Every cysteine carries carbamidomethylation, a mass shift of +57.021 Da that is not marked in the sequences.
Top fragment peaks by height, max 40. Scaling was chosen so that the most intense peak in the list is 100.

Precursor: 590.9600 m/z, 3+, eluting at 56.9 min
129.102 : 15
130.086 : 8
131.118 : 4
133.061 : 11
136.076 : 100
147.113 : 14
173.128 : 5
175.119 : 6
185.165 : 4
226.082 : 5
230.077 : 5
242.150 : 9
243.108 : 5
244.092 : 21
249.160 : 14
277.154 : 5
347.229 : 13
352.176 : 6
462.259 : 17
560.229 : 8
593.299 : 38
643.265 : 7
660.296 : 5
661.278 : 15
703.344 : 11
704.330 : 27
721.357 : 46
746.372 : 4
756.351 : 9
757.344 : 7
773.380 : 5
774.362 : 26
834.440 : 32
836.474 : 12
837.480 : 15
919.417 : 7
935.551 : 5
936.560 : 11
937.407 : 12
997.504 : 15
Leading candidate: DDSKNTLYLQMN(+0.98)SLK
Probability: 0.99
Chemical formula: C75H123N19O28S
Protein match: Immunoglobulin heavy variable 3-15 (IGHV3-15, A0A0B4J1V0)
Neutral mass: 1769.858 Da
Order not shown by the fragments: D1-N5, S13-L14
Explained peaks:
mz,ion
147.113,y1
347.229,y3
462.259,y4
593.299,y5
721.357,y6
834.440,y7
997.504,y8
560.229,b5
661.278,b6
774.362,b7
129.102,y1-H2O
130.086,y1-NH3
703.344,y6-H2O
704.330,y6-NH3
352.176,y6-H2O^2+
643.265,b6-H2O
757.344,b7-NH3
919.417,b8-H2O
746.372,a7
242.150,int LQ
249.160,int LY-CO
277.154,int LY
136.076,imm(Y)

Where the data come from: Derived from Homo sapiens. Conditions of this sample: material: serum antibodies; clinical group: pemphigus; extract: desmoglein affinity-purified (bound) fraction; method: LC-MS/MS, Q Exactive Plus. Enzyme used for proteolysis: trypsin. Fragmentation method: HCD.